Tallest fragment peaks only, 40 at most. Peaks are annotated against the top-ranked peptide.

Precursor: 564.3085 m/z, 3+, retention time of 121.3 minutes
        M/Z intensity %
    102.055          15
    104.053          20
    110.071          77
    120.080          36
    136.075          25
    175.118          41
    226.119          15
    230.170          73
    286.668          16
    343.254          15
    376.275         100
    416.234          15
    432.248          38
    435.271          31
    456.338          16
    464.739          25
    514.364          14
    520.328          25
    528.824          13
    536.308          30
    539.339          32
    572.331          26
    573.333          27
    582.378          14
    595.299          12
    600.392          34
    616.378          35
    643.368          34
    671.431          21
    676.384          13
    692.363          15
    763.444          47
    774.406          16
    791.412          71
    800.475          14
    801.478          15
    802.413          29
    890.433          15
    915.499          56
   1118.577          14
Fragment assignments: Imm-H (110.071), Imm-F (120.080), y(1) (175.118), whole tag (230.170), b(2) (416.234), b(6) 2+ (464.739), b(8) 2+ (595.299), y(5) (616.378), b(4) (676.384), y(6) (763.444), b(5) (791.412)
Peptide call: [TMT6plex]-DAFIDHFNITIR
Reliability: secure
Other possibilities: nothing close
Calculated mass: 1689.9041 Da
Error: -0.3 ppm
Backbone bonds with an ion: 7 of 11
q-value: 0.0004
From protein: SAM domain-containing protein (SAMD9L, A0ABI7WMZ1)
Species: Felis catus
Measured neutral mass: 1689.904 Da
Order not fixed by the main ion series: D1-A2, F3-I4, I9-I11

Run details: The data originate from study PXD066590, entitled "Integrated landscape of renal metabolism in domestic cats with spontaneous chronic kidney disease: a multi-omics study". Taxon: Felis catus. Experimental condition: material: kidney medulla. Proteins were subjected to digestion with trypsin. Source instrument: Orbitrap Fusion Lumos.